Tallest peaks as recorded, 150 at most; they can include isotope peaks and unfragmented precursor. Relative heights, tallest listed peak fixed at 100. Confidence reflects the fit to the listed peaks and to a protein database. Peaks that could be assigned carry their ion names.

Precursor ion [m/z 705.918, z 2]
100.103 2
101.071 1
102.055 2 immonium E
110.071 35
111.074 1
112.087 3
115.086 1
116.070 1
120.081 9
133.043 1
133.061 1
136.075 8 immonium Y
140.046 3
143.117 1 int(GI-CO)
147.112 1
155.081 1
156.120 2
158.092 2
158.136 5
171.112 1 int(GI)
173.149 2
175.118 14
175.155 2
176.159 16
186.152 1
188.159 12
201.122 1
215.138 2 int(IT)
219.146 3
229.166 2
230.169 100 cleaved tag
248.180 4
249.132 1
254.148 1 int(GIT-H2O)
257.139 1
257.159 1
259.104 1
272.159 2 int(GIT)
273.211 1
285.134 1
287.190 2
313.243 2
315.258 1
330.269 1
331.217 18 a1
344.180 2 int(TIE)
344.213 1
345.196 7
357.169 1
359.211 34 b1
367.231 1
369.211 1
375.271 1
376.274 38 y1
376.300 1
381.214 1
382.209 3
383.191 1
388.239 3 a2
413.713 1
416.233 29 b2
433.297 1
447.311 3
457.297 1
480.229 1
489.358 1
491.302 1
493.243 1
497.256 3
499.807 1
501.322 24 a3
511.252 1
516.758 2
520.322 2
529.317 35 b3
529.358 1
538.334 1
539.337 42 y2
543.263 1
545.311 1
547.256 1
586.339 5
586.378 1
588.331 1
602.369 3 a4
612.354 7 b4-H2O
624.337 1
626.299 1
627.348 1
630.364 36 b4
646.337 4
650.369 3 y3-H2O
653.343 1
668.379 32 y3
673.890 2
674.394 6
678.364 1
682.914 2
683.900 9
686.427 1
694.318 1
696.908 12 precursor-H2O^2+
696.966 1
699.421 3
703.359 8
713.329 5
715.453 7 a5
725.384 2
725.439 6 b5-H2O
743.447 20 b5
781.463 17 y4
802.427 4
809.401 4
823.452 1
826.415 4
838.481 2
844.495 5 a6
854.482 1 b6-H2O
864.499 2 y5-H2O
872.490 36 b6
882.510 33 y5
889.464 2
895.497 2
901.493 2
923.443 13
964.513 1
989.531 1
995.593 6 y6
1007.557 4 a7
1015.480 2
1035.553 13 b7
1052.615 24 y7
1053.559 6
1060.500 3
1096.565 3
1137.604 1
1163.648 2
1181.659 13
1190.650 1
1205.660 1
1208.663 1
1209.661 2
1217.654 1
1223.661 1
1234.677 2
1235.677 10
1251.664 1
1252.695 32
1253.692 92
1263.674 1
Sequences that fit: {"(+229.16)-EGITIEYK(+229.16)": 0.99}
Modified residues: a TMT 6/10/11-plex tag on the N-terminus and a TMT 6/10/11-plex tag on K8; Share of listed intensity explained: 57%; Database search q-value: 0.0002; Protein: Uncharacterized protein (NEMVEDRAFT_v1g203643, A7RXK8); Protein positions: 41-48; Taxon: Nematostella vectensis; Neutral mass: 1409.821 Da; Order taken from the database: none

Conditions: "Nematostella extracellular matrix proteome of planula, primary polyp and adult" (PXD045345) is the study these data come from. Origin (species): Nematostella vectensis. Sample details: material: decellularized mesoglea (extracellular matrix). Cleavage enzyme: trypsin. Instrument used: Q Exactive.